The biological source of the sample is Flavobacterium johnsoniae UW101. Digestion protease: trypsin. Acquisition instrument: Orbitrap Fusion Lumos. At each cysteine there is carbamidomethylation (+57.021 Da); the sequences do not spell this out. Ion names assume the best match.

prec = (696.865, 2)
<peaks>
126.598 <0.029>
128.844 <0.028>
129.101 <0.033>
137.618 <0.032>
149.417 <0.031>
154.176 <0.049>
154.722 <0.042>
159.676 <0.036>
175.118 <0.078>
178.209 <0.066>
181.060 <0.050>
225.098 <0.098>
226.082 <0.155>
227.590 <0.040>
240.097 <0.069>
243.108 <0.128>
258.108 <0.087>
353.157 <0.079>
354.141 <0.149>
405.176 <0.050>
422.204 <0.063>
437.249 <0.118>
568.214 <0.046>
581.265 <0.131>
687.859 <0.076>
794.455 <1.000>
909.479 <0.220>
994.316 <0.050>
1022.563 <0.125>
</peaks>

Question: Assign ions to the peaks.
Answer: 175.118: y1, 437.249: y3, 794.455: y6, 909.479: y7, 1022.563: y8, 243.108: b2, 225.098: b2-H2O, 226.082: b2-NH3, 353.157: b3-H2O, 354.141: b3-NH3, 581.265: b5-H2O, 687.859: prec-H2O^2

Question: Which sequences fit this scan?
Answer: QNQLDPFLYVR 99%

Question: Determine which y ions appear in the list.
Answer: y1, y3, y6, y7 and y8.

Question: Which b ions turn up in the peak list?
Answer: b2.

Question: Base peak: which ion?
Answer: m/z 794.455, ion y6, the last 6 residues (PFLYVR), charge 1+.

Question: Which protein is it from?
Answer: Two component transcriptional regulator, LytTR family (Fjoh_5028, A5F9U3), residues 126 to 136.